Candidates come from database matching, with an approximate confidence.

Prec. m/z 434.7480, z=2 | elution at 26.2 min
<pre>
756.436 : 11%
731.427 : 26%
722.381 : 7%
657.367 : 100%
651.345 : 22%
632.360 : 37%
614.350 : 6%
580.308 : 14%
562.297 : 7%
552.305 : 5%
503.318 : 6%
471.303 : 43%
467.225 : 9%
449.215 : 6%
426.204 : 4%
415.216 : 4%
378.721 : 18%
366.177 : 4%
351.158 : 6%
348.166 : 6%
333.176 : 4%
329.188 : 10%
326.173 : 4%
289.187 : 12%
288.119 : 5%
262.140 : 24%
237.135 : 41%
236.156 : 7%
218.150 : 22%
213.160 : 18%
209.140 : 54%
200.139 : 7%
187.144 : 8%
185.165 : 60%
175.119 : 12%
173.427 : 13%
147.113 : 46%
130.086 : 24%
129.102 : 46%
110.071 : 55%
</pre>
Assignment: HVETLAAK - confident, 99%
PTMs: none; Elemental formula: C38H65N11O12; Theoretical neutral mass: 867.4814 Da; Error: +0.0 ppm; Explained intensity: 57%; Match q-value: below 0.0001; Observed mass: 867.481 Da; Residues the ladder does not order: none
Fragment ions:
imm. H	110.071
y1-H2O	129.102
y1-NH3	130.086
y1	147.113
y2-H2O	200.139
a2	209.140
y2	218.150
b2	237.135
y3	289.187
b6(2+)	326.173
b3-H2O	348.166
b3	366.177
int. ETLA	415.216
b4-H2O	449.215
b4	467.225
y5	503.318
b5-H2O	562.297
b5	580.308
y6-H2O	614.350
y6	632.360
b6	651.345
b7	722.381
y7	731.427

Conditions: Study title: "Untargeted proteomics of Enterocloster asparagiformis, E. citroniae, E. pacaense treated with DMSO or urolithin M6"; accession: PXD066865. The digesting enzyme was trypsin. Spectra were acquired on Orbitrap Fusion.